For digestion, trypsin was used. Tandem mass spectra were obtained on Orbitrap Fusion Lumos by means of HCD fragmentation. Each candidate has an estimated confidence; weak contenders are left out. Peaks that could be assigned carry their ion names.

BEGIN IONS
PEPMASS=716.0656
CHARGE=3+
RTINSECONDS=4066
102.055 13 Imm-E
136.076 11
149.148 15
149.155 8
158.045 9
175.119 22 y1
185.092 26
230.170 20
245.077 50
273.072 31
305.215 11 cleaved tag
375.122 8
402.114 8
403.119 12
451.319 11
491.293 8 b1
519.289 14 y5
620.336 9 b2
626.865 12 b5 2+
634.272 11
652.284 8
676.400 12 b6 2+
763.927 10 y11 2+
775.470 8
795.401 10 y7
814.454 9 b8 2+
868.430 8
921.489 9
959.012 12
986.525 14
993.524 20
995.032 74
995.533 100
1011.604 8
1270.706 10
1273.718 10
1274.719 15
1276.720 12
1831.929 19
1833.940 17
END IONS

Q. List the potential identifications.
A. (tmtpro)-WEAEK(tmtpro)VFEVSASR
Chance of being right: 0.99